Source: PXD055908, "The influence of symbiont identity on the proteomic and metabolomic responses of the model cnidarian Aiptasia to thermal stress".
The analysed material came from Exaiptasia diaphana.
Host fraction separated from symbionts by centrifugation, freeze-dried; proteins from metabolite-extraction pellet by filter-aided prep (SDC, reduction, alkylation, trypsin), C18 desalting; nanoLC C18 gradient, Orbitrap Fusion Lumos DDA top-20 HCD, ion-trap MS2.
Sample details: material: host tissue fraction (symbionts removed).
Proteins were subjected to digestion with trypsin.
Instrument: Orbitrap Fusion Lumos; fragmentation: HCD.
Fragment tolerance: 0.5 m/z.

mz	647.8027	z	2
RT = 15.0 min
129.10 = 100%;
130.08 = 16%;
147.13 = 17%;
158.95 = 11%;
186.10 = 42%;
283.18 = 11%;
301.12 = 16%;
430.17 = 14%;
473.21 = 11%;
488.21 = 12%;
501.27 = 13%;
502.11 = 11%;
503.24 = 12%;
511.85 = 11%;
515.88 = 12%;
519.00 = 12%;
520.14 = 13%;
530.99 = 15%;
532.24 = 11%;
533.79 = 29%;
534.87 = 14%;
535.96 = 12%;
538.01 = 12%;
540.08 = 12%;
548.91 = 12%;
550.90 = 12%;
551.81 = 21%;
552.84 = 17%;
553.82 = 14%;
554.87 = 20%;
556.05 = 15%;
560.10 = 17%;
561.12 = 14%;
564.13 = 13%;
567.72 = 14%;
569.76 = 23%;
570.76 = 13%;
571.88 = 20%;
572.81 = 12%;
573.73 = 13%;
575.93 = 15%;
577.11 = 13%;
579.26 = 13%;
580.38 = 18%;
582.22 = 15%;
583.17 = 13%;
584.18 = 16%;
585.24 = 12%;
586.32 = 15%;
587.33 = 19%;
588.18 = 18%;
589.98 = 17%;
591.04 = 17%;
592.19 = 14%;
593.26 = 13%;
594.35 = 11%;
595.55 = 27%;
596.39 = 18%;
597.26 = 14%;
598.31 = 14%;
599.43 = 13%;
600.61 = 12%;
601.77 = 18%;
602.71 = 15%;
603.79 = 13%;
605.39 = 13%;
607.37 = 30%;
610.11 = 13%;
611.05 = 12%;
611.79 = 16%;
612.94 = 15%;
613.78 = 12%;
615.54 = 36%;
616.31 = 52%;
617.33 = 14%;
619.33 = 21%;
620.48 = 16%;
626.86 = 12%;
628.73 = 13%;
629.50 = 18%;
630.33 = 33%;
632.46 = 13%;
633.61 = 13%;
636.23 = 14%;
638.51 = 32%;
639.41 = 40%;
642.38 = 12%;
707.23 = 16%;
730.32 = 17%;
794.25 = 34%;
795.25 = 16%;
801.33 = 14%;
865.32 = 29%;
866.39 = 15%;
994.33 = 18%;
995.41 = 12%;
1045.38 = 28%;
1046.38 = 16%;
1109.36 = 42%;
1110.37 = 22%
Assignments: y1 147.13; y5 636.23; y6 707.23; y7 794.25; y8 865.32; y9 994.33; y10 1109.36; b2 186.10; b3 301.12; b4 430.17; b5 501.27; y1-H2O 129.10; parent-H2O²⁺ 638.51; y7 isotope 795.25; y8 isotope 866.39; y9 isotope 995.41; y10 isotope 1110.37
Ranking:
- GKDEASANDM[Oxidation]LK (confidence 99%)
Mods: oxidation on M10; Formula: C51H87N15O22S; Intensity explained: 25%; Residues whose order the peaks leave open: G1-K2, N8-L11